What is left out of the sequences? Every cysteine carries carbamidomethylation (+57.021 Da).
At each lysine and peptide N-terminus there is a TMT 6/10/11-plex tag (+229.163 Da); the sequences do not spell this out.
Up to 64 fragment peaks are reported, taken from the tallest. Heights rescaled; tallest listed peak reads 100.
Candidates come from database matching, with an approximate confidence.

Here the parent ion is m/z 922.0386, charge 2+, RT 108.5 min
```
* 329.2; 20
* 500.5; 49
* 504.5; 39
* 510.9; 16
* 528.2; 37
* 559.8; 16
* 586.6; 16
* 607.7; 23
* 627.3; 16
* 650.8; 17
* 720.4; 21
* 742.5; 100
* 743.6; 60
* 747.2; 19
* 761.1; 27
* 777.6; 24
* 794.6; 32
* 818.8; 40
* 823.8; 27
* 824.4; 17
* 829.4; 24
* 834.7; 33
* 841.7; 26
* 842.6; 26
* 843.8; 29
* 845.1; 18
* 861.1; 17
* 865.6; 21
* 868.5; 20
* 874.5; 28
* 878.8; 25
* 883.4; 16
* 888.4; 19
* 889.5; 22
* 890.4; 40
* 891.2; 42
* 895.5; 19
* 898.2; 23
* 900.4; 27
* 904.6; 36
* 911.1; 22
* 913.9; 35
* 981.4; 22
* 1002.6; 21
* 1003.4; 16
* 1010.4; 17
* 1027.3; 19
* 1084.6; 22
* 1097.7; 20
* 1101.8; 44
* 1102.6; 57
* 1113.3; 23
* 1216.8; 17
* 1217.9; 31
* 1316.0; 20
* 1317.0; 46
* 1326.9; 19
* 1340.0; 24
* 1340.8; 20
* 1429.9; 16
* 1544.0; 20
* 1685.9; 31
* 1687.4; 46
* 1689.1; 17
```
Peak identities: y2 at 504.5 | y7 at 1002.6 | y8 at 1101.8 | y9 at 1216.8 | y10 at 1316.0 | b5 at 742.5 | b6 at 841.7 | b9 at 1097.7 | b11 at 1340.0 | a3 at 500.5 | b5 isotope at 743.6 | y7 isotope at 1003.4 | b11 isotope at 1340.8
Proposed peptide: ANIVDVNAALEQK - confident
PTMs: only the fixed ones
Elemental formula: C75[13C]8H141N19[15N]2O25
Monoisotopic mass: 1842.0617 Da
Precursor mass error: +0.5 ppm
Cleavages seen: 6 of 12
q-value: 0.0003
Neutral mass: 1842.063 Da

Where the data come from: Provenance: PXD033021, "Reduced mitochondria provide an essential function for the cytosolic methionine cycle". Sample origin: Paratrimastix pyriformis. Conditions of this sample: material: cells; tmt channels: differential centrifugation subcellular fractions (LOPIT). The proteins had been digested by trypsin. Data were collected with CID fragmentation on Orbitrap Fusion. Expect fragment mass errors of up to 0.5 m/z.